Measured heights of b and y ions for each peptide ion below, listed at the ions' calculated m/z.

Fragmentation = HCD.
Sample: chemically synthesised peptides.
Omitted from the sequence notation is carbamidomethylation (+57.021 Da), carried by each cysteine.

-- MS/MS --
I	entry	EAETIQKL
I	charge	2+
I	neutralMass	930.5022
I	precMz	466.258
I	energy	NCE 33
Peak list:
132.102;15 = y1
201.087;26 = b2
251.173;4 = y4^2+
260.197;100 = y2
301.697;3 = y5^2+
330.130;5 = b3
388.255;47 = y3
431.177;2 = b4
501.340;35 = y4
602.387;44 = y5
731.430;22 = y6
800.415;1 = b7
802.467;6 = y7

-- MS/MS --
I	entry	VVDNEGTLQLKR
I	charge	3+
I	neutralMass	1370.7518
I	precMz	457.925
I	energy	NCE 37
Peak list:
175.119;74 = y1
199.144;27 = b2
272.682;2 = y4^2+
303.214;29 = y2
314.171;3 = b3
329.224;10 = y5^2+
379.748;6 = y6^2+
408.259;16 = y7^2+
416.298;43 = y3
472.780;10 = y8^2+
529.801;9 = y9^2+
544.357;69 = y4
587.315;10 = y10^2+
636.849;2 = y11^2+
657.441;55 = y5
758.488;31 = y6
815.510;100 = y7
944.552;30 = y8
1058.595;6 = y9
1069.552;5 = b10
1173.622;5 = y10

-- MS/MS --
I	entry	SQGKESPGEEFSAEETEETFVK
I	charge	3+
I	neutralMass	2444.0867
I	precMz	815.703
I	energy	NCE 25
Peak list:
147.113;30 = y1
216.098;55 = b2
246.181;14 = y2
393.250;16 = y3
494.297;23 = y4
515.228;67 = b10^2+
530.257;15 = b5
588.762;25 = b11^2+
617.289;50 = b6
623.340;26 = y5
632.278;29 = b12^2+
714.342;20 = b7
732.318;23 = b14^2+
752.383;44 = y6
847.363;15 = b16^2+
853.430;90 = y7
900.406;26 = b9
914.910;20 = y16^2+
982.473;93 = y8
1029.448;70 = b10
1111.515;100 = y9
1115.505;33 = y20^2+
1176.517;27 = b11
1182.552;88 = y10
1269.584;76 = y11
1416.653;29 = y12

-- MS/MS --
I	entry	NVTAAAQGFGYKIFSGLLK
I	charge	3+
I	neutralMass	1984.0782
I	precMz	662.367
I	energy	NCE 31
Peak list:
147.113;11 = y1
214.119;41 = b2
260.197;13 = y2
315.166;18 = b3
373.281;2 = y3
430.302;4 = y4
457.241;2 = b5
517.334;6 = y5
636.871;2 = y11^2+
664.403;11 = y6
665.382;15 = y12^2+
729.411;13 = y13^2+
764.930;29 = y14^2+
777.487;9 = y7
800.448;39 = y15^2+
835.967;33 = y16^2+
886.491;100 = y17^2+
905.582;7 = y8
1068.645;4 = y9
1125.667;13 = y10
1272.735;3 = y11
1329.757;13 = y12
1457.815;2 = y13

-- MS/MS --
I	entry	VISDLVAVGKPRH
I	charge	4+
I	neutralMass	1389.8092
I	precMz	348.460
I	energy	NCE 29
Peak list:
156.077;14 = y1
205.119;2 = y3^2+
213.160;40 = b2
255.489;2 = y7^3+
269.166;5 = y4^2+
297.677;35 = y5^2+
300.192;5 = b3
312.178;3 = y2
347.211;39 = y6^2+
382.730;85 = y7^2+
409.231;100 = y3
415.219;68 = b4
432.264;12 = y8^2+
488.806;4 = y9^2+
528.303;13 = b5
537.326;7 = y4
546.320;3 = y10^2+
589.836;3 = y11^2+
594.347;99 = y5
693.415;10 = y6
764.453;9 = y7
863.521;2 = y8

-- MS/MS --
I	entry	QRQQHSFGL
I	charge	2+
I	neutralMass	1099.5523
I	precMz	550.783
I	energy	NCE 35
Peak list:
132.102;6 = y1
189.123;16 = y2
285.167;8 = b2
336.192;12 = y3
339.675;59 = b5^2+
383.191;100 = b6^2+
413.226;7 = b3
423.224;3 = y4
456.725;19 = b7^2+
485.236;43 = b8^2+
541.284;54 = b4
560.283;9 = y5
678.343;45 = b5
765.375;20 = b6
912.443;2 = b7
969.465;2 = b8

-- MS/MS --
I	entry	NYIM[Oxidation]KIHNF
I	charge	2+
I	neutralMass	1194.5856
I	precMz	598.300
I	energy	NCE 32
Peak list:
166.086;12 = y1
278.114;100 = b2
280.129;34 = y2
391.198;41 = b3
403.205;11 = y6^2+
417.188;92 = y3
458.739;14 = b7^2+
459.747;32 = y7^2+
515.761;13 = b8^2+
530.272;25 = y4
538.233;8 = b4
541.279;26 = y8^2+
658.367;40 = y5
666.328;4 = b5
779.412;16 = b6
805.403;76 = y6
916.471;14 = b7
918.487;84 = y7
1081.550;4 = y8